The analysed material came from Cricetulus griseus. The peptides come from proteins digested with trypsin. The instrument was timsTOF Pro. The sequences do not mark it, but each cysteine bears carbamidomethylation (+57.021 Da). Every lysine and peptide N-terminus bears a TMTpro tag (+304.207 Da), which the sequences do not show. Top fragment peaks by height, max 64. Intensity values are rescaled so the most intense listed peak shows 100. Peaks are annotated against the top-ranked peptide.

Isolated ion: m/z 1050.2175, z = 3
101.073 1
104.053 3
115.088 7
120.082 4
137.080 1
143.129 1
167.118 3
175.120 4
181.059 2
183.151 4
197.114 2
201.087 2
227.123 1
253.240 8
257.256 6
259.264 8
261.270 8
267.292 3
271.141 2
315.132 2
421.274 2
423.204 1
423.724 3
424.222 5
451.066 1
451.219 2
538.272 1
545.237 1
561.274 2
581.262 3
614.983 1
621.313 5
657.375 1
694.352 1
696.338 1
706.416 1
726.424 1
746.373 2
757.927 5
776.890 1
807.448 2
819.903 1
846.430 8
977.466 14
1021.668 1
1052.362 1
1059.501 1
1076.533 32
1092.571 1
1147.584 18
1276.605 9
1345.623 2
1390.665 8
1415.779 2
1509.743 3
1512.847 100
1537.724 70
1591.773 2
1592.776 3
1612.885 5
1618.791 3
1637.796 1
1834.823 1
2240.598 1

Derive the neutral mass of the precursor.
(m/z − 1.00728) × 3 = 3147.631 Da.

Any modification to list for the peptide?
The answer is no.

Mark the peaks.
175.120 (y1 +R) | 581.262 (y4 +DYQ) | 694.352 (y5 +I) | 807.448 (y6 +L) | 1092.571 (y9 +DAV) | 1415.779 (y12 +PLL) | 1512.847 (y13 +P) | 621.313 (b3 +SND) | 846.430 (b5 +PQ) | 977.466 (b6 +M) | 1076.533 (b7 +V) | 1147.584 (b8 +A) | 1276.605 (b9 +E) | 1390.665 (b10 +N) | 1537.724 (b11 +F) | 538.272 (y9-NH3++) | 1059.501 (b7-NH3) | 1618.791 (b12-H2O) | 201.087 (int(AE)) | 315.132 (int(AEN)) | 104.053 (immonium M) | 120.082 (immonium F)

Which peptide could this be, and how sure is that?
  SNDPQMVAENFVPPLLDAVLIDYQR - 99%

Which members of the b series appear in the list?
b3, b5, b6, b7, b8, b9, b10 and b11.

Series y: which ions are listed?
y1, y4, y5, y6, y9, y12 and y13.